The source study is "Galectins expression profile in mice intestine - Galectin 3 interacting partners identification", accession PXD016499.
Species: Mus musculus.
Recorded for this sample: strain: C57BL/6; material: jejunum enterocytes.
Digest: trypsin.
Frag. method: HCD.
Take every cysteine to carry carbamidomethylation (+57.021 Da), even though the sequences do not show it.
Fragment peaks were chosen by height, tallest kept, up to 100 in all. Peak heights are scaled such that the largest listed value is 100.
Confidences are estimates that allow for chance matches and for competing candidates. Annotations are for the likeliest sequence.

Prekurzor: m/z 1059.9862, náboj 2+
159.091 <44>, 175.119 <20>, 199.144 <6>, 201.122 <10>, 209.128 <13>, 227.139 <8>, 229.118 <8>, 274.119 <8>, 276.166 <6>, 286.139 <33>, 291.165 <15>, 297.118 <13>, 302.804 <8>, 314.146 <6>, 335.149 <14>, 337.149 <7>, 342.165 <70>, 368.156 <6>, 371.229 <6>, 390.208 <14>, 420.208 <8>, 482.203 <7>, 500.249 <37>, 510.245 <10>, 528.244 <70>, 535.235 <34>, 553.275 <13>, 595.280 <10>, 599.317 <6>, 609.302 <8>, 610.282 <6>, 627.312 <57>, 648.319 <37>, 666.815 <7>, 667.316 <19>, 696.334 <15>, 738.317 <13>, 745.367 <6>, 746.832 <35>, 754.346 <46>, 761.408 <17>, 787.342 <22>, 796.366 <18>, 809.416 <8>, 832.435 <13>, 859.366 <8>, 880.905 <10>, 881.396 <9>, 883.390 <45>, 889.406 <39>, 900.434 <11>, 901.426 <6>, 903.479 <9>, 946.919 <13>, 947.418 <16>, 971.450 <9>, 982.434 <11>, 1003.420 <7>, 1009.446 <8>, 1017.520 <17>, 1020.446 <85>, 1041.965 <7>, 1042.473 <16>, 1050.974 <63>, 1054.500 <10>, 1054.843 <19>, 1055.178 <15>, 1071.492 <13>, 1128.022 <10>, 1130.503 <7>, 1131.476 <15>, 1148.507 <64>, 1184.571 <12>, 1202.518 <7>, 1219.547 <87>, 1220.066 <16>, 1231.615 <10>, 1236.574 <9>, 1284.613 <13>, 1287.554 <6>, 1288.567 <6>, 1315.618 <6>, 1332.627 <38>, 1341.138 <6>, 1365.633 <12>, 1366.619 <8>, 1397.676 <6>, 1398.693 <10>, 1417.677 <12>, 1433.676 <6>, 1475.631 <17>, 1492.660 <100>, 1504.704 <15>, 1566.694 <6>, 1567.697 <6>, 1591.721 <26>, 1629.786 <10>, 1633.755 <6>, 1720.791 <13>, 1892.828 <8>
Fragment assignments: 175.12: y1, 276.17: y2, 390.21: y3, 553.28: y4, 667.32: y5, 754.35: y6, 883.39: y7, 1020.45: y8, 1148.51: y9, 1219.55: y10, 1332.63: y11, 666.82: y11++, 1492.66: y12, 746.83: y12++, 1591.72: y13, 796.37: y13++, 889.41: y14++, 1892.83: y15, 946.92: y15++, 982.43: y16++, 227.14: b2, 342.17: b3, 528.24: b4, 627.31: b5, 787.34: b6, 900.43: b7, 1236.57: b10, 1365.63: b11, 1566.69: b13, 1003.42: y8-NH3, 1130.50: y9-H2O, 1131.48: y9-NH3, 1202.52: y10-NH3, 1475.63: y12-NH3, 738.32: y12-NH3++, 209.13: b2-H2O, 609.30: b5-H2O, 199.14: a2, 500.25: a4, 599.32: a5, 1050.97: precursor-H2O++, 274.12: int(CL), 159.09: W immonium, 947.42: y15++ M+1, 1567.70: b13 M+1
Leading candidate: [Acetyl]-LADWVCLAQHESNYNTR
Conf.: fairly confident
Also possible: -
Modifications: acetylation on the N-terminus; Molecular formula: C91H135N27O30S; Monoisotopic mass: 2117.9589 Da; Error: -0.5 ppm; Bonds covered: 16 of 16; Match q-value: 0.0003; Neutral mass: 2117.958 Da; Stretches of unproven order: none